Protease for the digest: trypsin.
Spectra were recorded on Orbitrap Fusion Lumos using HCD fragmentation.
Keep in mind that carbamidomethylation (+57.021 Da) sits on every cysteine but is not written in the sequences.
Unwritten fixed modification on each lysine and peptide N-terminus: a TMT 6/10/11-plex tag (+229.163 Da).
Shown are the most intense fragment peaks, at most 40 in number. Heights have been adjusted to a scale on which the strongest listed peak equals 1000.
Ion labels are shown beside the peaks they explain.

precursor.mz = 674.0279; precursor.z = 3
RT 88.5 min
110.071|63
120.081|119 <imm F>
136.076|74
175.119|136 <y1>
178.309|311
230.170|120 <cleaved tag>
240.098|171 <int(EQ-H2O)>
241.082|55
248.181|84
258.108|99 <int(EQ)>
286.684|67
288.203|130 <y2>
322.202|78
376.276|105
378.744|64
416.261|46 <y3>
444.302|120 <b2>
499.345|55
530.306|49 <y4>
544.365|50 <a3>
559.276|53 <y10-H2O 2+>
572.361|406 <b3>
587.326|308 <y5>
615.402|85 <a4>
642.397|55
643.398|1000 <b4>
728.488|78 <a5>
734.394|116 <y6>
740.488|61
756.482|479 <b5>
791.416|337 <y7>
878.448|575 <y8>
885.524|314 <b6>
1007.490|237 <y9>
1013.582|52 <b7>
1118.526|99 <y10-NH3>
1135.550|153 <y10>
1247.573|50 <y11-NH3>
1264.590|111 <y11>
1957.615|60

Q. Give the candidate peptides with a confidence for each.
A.
1. TLQAIEQESGFGNQLR	confident, 99%

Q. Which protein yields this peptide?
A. Nuclear pore complex protein NUP107 (NUP107, Q8L748), residues 374 to 389; the same sequence is also encoded elsewhere (other genes: 2).

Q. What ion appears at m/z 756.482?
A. The ion b5 gives the peak at m/z 756.482; it corresponds to the first 5 residues (TLQAI), charge 1+.